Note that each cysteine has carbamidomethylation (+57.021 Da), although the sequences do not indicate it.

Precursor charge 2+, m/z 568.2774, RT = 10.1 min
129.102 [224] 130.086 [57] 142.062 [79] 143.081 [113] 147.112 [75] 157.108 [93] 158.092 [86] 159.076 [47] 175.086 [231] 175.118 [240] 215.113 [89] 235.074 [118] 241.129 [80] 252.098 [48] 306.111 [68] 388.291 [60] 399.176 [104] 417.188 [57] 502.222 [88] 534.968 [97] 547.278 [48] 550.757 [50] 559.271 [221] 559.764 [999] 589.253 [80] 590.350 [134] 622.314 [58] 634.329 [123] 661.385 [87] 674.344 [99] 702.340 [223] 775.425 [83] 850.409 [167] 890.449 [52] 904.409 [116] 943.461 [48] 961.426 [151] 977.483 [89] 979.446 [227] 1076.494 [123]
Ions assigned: y1-H2O at 157.108, y1-NH3 at 158.092, y1 at 175.118, y2-NH3 at 215.113, y3-NH3 at 417.188, b4 at 502.222, p-H2O²⁺ at 559.271, p-NH3²⁺ at 559.764, b5 at 589.253, y5 at 634.329, a6 at 674.344, b6 at 702.340, y7 at 850.409, b7 at 904.409, b8 at 961.426, y8 at 979.446
Hits:
1) RESESLW(ox)GR (good, 90%)
Mods: oxidation on W7 | Molecular formula: C47H74N16O17 | Error: -1.4 ppm | Intensity explained: 58% | Bonds covered: 7 of 8 | From protein: Photosystem II protein D1 (psbA, P83755) | Position in protein: 8-16 | Species: Arabidopsis thaliana | Residues the ladder does not order: S3-E4

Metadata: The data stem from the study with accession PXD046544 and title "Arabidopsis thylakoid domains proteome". The sample material stems from Arabidopsis thaliana. Experimental condition: strain: Col-0; genotype: wild type; material: thylakoid grana fraction. Protein digestion was performed with trypsin. The peptide ions were fragmented by HCD; the mass spectrometer was Q Exactive.